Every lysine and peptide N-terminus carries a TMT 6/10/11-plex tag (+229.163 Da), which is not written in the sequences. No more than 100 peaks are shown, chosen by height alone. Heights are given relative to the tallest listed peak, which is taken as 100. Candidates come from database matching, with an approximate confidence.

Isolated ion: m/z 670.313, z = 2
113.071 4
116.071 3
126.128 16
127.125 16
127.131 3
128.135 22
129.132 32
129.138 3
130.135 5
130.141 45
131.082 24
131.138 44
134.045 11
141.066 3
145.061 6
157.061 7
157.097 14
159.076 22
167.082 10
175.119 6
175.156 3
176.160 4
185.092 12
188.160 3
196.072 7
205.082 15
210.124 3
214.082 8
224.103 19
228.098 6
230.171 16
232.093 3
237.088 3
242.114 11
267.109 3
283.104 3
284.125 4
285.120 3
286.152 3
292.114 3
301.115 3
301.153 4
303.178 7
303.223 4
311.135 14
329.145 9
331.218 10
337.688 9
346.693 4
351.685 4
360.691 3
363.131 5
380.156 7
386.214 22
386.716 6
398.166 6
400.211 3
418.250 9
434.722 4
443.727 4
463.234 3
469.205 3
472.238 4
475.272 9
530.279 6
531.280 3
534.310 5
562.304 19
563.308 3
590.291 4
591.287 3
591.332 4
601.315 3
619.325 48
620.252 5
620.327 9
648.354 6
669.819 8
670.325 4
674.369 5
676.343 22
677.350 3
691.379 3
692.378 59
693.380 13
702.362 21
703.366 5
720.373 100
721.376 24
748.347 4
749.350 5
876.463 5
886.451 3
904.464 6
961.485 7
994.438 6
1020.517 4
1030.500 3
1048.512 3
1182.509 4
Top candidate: TSGSGTPSGSSAD
Posterior probability: 99%
Other candidates: n/a
Formula: C49[13C]4H87N14[15N]O25
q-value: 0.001
Protein match: Ubiquitin carboxyl-terminal hydrolase 24 (USP24, Q9UPU5)
Protein positions: 1034-1046
Species: Homo sapiens
Assignments: 720.373: b6, 692.378: a6, 619.325: b5, 130.141: reporter ion, 131.138: reporter ion, 129.132: reporter ion, 721.376: b6 13C, 128.135: reporter ion, 702.362: b6-H2O, 224.103: int PSG-H2O, 562.304: b4, 126.128: reporter ion, 230.171: tag ion, 127.125: reporter ion, 205.082: y2, 693.380: a6 13C, 134.045: y1, 242.114: int PSG, 331.218: b1, 620.327: b5 13C, 418.250: b2, 475.272: b3, 329.145: int PSGS, 214.082: int SGS-H2O, 961.485: b9, 904.464: b8, 534.310: a4, 876.463: a8, 703.366: b6-H2O 13C, 620.252: y7, 130.135: reporter ion, 303.223: a1, 1020.517: a10, 591.332: a5, 886.451: b8-H2O, 127.131: reporter ion, 232.093: int SGS, 1030.500: b10-H2O, 292.114: y3, 601.315: b5-H2O, 1048.512: b10, 563.308: b4 13C, 129.138: reporter ion

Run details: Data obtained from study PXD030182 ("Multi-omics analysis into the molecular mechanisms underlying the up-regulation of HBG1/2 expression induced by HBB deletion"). Derived from Homo sapiens. Conditions of this sample: strain: HUDEP2; material: cells; mixed conditions: wild type and HBB knockout. Peptides were produced with trypsin as the protease. Fragmentation by HCD; spectra measured on LTQ Orbitrap.